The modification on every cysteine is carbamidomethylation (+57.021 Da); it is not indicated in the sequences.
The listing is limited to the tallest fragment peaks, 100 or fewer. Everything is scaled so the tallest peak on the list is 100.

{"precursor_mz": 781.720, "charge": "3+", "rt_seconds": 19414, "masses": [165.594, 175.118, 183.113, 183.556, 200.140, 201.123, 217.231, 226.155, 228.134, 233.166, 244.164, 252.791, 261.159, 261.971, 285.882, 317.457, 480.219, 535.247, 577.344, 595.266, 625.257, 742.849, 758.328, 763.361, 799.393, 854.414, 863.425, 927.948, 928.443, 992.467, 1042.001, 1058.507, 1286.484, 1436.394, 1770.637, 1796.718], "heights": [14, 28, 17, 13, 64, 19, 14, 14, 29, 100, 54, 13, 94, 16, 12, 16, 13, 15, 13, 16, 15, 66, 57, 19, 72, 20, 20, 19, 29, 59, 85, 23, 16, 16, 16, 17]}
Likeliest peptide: LFVEEQIGGDRYNIFTGCPK
Confidence: good
Formula: C105H159N27O32S; Bond coverage: 7 of 19; Neutral mass: 2342.138 Da
Peak annotations: 200.140 [internal NI-CO]; 226.155 [y_2-H2O]; 228.134 [internal NI]; 233.166 [a_2]; 244.164 [y_2]; 261.159 [b_2]; 742.849 [y_13 2+]; 799.393 [y_14 2+]; 854.414 [y_15-H2O 2+]; 863.425 [y_15 2+]; 927.948 [y_16 2+]; 928.443 [y_16 2+ isotope]; 992.467 [y_17 2+]; 1042.001 [y_18 2+]

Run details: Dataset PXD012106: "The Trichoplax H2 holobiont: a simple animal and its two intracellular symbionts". Source species: Trichoplax sp. H2. Experimental condition: material: whole animals. The protein sample was treated with trypsin for digestion. Data were collected with HCD fragmentation on Q Exactive.